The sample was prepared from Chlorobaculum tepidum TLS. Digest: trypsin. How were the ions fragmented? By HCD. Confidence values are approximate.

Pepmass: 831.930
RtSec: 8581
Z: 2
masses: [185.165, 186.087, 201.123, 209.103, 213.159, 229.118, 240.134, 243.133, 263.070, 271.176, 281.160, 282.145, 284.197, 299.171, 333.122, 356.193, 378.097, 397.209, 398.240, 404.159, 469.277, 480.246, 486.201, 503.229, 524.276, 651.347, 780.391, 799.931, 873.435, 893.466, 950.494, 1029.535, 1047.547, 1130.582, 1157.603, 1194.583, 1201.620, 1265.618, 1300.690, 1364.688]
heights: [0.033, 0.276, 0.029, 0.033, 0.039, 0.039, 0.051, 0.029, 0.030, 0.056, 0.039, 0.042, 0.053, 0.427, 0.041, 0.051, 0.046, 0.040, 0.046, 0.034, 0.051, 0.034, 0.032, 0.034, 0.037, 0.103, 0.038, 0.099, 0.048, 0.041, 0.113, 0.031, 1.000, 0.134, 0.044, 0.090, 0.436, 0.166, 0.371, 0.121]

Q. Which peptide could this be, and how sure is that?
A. NAIVAM[Oxidation]PGLETFLDR [99%]

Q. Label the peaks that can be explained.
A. 185.165: int(IV-CO) | 186.087: b2 | 201.123: int(LD-CO) | 213.159: int(IV) | 229.118: int(LD) | 243.133: int(LE) | 271.176: a3 | 281.160: b3-H2O | 282.145: b3-NH3 | 284.197: int(AIV) | 299.171: b3 | 397.209: int(PGLE) | 398.240: b4 | 469.277: b5 | 524.276: y9^2 | 651.347: y5 | 780.391: y6 | 799.931: p-CH4SO^2 | 893.466: y7 | 950.494: y8 | 1029.535: y9-H2O | 1047.547: y9 | 1130.582: y10-CH4SO | 1194.583: y10 | 1201.620: y11-CH4SO | 1265.618: y11 | 1300.690: y12-CH4SO | 1364.688: y12

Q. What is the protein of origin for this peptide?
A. Hydrolase, haloacid dehalogenase-like family (CT0014, Q8KGF4), residues 91 to 105.

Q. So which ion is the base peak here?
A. The signal at m/z 1047.547 is annotated y9: the last 9 residues (PGLETFLDR), charge 1+.

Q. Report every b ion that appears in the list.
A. b2, b3, b4 and b5.

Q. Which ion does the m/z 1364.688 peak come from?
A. m/z 1364.688 = y12; the last 12 residues (VAMPGLETFLDR), charge 1+.